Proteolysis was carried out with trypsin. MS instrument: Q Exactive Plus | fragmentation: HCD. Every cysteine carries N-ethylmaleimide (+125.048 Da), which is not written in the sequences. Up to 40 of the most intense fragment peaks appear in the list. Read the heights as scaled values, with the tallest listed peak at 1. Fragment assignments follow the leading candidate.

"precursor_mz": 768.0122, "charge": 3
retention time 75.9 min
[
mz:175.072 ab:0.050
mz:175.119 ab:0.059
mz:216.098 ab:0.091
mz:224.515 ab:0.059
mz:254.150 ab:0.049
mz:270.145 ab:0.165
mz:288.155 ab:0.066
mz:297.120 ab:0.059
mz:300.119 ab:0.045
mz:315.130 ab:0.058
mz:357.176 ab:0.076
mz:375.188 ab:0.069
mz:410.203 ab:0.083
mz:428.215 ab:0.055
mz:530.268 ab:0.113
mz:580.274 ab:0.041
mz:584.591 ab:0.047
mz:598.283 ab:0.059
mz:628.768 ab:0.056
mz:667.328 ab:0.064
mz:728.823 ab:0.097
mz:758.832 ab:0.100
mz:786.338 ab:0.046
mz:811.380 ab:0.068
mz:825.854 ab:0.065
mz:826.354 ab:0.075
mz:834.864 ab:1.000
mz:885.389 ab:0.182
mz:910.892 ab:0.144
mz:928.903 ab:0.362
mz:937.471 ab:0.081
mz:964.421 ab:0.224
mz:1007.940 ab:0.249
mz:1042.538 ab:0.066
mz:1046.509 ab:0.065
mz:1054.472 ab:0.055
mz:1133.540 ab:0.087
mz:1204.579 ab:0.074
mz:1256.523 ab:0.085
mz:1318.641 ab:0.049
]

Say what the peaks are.
175.119: y(1) +R
530.268: y(6)
667.328: y(7) +H
811.380: y(9) +GS
1054.472: y(11) +NE
1256.523: y(13) +SD
628.768: y(13)++
728.823: y(15)++ +SL
786.338: y(16)++ +D
834.864: y(17)++ +P
885.389: y(18)++ +T
928.903: y(19)++ +S
964.421: y(20)++ +A
1007.940: y(21)++ +S
175.072: b(2) +SS
288.155: b(3) +L
375.188: b(4) +S
1046.509: b(11)
1133.540: b(12) +S
825.854: y(17)-H2O++
826.354: y(17)-NH3++
270.145: b(3)-H2O
357.176: b(4)-H2O
428.215: b(5)-H2O
300.119: internal PDS

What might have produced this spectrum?
SSLSASTPDSLSDNEGSHGGPSGR
Probability: 99%

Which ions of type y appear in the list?
y1, y6, y7, y9, y11, y13, y15, y16, y17, y18, y19, y20 and y21.

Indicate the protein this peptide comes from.
Short stop, isoform H (shot, A1Z9J3), residues 8601 to 8624.

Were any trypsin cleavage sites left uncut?
None.

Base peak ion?
m/z 834.864 is identified as y(17)++, representing the last 17 residues (PDSLSDNEGSHGGPSGR), charge 2+.